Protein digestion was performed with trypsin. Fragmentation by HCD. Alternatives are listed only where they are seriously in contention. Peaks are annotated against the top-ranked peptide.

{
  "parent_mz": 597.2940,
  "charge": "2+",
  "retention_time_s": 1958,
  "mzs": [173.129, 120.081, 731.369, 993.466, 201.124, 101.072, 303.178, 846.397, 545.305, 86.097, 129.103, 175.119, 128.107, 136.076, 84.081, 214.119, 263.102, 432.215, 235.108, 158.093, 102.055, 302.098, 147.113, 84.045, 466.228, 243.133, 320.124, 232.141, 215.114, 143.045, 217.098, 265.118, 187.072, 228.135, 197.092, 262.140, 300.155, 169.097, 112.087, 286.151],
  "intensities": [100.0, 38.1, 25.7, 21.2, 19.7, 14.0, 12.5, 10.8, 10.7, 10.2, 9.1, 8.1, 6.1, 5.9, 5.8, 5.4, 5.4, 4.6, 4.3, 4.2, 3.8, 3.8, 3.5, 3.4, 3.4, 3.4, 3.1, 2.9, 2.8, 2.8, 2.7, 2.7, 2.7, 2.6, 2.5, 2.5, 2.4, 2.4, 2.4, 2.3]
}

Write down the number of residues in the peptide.
11 amino acid residues.

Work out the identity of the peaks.
immonium E-H2O = 84.045, immonium L/I = 86.097, immonium E = 102.055, immonium R-NH3 = 112.087, immonium F = 120.081, y1-NH3 = 158.093, a2 = 173.129, y1 = 175.119, int(GE) = 187.072, b2 = 201.124, y2-NH3 = 215.114, y2 = 232.141, int(FD-CO) = 235.108, int(EL) = 243.133, int(FD) = 263.102, y3-NH3 = 286.151, int(GEL) = 300.155, int(DGE) = 302.098, y3 = 303.178, int(FDG) = 320.124, y5 = 545.305, y7 = 731.369, y8 = 846.397, y9 = 993.466

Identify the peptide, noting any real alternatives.
1. TVFDGELEAGR | secure

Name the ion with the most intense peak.
m/z 173.129 = a2; the first 2 residues (TV), charge 1+, minus CO.